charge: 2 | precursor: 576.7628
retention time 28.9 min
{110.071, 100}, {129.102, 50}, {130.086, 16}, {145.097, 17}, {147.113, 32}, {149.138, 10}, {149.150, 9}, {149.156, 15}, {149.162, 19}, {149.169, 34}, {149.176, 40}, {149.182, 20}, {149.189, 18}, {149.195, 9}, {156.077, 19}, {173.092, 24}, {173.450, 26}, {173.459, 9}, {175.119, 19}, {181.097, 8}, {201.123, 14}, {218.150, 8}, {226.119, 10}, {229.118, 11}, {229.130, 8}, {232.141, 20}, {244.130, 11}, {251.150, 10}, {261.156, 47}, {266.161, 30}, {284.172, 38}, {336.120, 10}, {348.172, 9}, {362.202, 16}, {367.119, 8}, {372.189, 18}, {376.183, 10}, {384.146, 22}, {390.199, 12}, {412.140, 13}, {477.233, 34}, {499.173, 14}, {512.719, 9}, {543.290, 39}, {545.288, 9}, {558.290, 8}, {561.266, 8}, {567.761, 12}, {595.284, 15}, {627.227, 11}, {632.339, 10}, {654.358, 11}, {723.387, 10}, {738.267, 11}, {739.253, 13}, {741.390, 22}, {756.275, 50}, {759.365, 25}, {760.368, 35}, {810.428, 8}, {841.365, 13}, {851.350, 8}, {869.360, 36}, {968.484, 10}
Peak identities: Imm-H = 110.071, b(8)+ = 756.275, y(1)-H2O+ = 129.102, y(2)+ = 284.172, b(9)+ = 869.360, y(1)+ = 147.113, y(2)-H2O+ = 266.161, a(4)+ = 384.146, y(7)+ = 741.390, y(1)-NH3+ = 130.086, b(5)+ = 499.173, a(9)+ = 841.365, b(4)+ = 412.140, prec-H2O++ = 567.761, b(8)-H2O+ = 738.267, b(7)+ = 627.227, y(6)+ = 654.358, b(9)-H2O+ = 851.350
Proposed peptide: C(cam)GGHSGAEIHK
Posterior probability: 0.99
Modifications: carbamidomethylation on C1
Monoisotopic mass: 1151.5142 Da
Error: -2.7 ppm
Bonds covered: 6 of 10
From protein: Cytosol non-specific dipeptidase (FN1277, Q8RE49)
Location: 214-224
Observed mass: 1151.511 Da
Termini: one end was not made by the enzyme
Stretches of unproven order: C1-H4, G6-A7

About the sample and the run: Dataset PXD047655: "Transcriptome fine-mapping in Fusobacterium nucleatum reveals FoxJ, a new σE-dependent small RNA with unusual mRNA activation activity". The analysed material came from Fusobacterium nucleatum subsp. nucleatum ATCC 23726. Conditions of this sample: strain: ATCC 23726; material: cells; genome: NZ_CP028109.1. Protease for the digest: trypsin. MS/MS on Orbitrap Fusion, fragmentation by HCD.